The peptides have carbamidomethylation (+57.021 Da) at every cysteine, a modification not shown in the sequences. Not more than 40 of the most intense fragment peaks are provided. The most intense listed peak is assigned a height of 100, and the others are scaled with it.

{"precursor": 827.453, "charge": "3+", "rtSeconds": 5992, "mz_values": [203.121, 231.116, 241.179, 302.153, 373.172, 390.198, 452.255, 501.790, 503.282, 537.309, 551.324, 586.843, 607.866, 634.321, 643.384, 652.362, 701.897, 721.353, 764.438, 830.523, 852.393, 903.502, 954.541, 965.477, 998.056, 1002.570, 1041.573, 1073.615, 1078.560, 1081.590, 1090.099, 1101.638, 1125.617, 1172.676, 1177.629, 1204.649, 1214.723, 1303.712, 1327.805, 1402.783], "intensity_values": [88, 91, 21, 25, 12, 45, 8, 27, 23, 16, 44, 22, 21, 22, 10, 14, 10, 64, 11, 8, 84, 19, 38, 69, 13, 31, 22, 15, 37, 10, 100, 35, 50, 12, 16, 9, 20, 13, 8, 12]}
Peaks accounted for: 1090.099 [y20 2+], 231.116 [b2], 203.121 [a2], 852.393 [y7], 965.477 [y8], 721.353 [y6], 1125.617 [y21 2+], 390.198 [y3], 954.541 [y17 2+], 1078.560 [y9], 302.153 [b3], 503.282 [y4], 1041.573 [y19 2+], 634.321 [y5], 1177.629 [y10], 652.362 [b13 2+], 1303.712 [b13], 998.056 [y18 2+], 1402.783 [b14], 373.172 [y3-NH3], 701.897 [b14 2+], 1081.590 [y20-NH3 2+], 1204.649 [b12]
Call: VMAPSSPPRPAIVVLLMSMINEK 99%
Modifications: none | Formula: C110H190N28O30S3 | Matched intensity: 72% | Bonds covered: 14 of 22 | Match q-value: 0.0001 | Order taken from the database: V1-M2, P7-I12, N21-K23

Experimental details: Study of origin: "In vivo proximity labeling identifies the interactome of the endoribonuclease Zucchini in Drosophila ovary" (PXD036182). Sample species: Drosophila melanogaster. The protease used was trypsin. Fragment spectra were generated by HCD and measured on Orbitrap Eclipse.